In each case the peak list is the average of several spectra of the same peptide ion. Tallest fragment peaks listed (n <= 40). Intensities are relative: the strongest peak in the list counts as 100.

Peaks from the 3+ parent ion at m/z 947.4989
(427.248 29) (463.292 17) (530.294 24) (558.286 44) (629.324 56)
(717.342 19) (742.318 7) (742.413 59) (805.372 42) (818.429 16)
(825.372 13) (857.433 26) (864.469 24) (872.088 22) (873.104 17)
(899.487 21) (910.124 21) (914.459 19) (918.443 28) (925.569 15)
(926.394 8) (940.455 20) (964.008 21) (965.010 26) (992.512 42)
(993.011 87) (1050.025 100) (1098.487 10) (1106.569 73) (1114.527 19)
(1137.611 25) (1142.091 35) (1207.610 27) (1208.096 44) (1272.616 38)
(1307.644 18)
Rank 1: ILAEMALDGEASTAAEAGVDLRPLTIGR
ID confidence: 0.90
Modified residues: none
Matched intensity: 72%
Bond coverage: 10 of 27
Residues whose order the peaks leave open: A3-E4, S12-D20, L21-R28
What each peak is: 925.57 -> y8, 463.29 -> y8++, 899.49 -> y18++, 964.01 -> y19++, 992.51 -> y20++, 1050.03 -> y21++, 1106.57 -> y22++, 1142.09 -> y23++, 1207.61 -> y24++, 1307.64 -> y26++, 872.09 -> y26+++, 427.25 -> b4, 558.29 -> b5, 629.32 -> b6, 742.41 -> b7, 857.43 -> b8, 914.46 -> b9, 1114.53 -> b11, 530.29 -> a5, 993.01 -> y20++ isotope, 1208.10 -> y24++ isotope

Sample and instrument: The analysed material came from Zea mays. Fragmentation was done with CID.